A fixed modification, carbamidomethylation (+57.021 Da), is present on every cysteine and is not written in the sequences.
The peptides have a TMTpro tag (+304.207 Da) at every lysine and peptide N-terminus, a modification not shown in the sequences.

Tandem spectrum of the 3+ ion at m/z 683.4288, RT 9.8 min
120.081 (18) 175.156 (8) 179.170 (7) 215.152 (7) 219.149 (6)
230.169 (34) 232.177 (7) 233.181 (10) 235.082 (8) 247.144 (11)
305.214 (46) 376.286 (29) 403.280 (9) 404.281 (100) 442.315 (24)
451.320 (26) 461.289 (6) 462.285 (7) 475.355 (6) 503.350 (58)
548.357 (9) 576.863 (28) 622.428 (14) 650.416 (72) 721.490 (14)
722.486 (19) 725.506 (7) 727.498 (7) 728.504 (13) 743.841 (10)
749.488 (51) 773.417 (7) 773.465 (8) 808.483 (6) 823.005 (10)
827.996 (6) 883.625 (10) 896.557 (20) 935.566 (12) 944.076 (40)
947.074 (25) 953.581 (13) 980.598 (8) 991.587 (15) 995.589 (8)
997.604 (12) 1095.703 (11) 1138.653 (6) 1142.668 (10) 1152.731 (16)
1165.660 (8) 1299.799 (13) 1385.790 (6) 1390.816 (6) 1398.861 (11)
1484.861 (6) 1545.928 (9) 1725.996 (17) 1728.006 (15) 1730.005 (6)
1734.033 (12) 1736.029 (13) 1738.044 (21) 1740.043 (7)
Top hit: VVFVFGPDKK
Posterior probability: 99%
Precursor error: -0.3 ppm
Explained intensity: 62%
Backbone bonds with an ion: 8 of 9
Protein: Peroxiredoxin-6 (PRDX6, P30041)
Location: 133-142
Organism: Homo sapiens
Precursor neutral mass: 2047.265 Da
Stretches of unproven order: P7-D8
Identified fragments:
| m/z | ion |
|---|---|
| 404.281 | b1 |
| 650.416 | b3 |
| 503.350 | b2 |
| 749.488 | b4 |
| 305.214 | cleaved tag |
| 376.286 | a1 |
| 576.863 | y5²⁺ |
| 451.320 | y1 |
| 442.315 | y2²⁺ |
| 896.557 | b5 |
| 120.081 | immonium F |
| 1152.731 | y5 |
| 622.428 | a3 |
| 721.490 | a4 |
| 1299.799 | y6 |
| 953.581 | b6 |
| 935.566 | b6-H2O |
| 1095.703 | y4 |
| 1398.861 | y7 |
| 247.144 | int(VF) |
| 883.625 | y2 |
| 823.005 | y9²⁺ |
| 1545.928 | y8 |
| 548.357 | y4²⁺ |
| 1165.660 | b8 |
| 773.465 | y8²⁺ |
| 475.355 | a2 |
| 219.149 | int(VF-CO) |

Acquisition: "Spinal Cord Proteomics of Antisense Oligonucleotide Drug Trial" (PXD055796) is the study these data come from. Biological source: Homo sapiens. Conditions of this sample: run type: fraction series; material: spinal cord tissue; extract: high-pH reversed-phase peptide fraction; fraction: 55. Protease for the digest: trypsin. Spectra from Orbitrap Astral, fragmentation method HCD.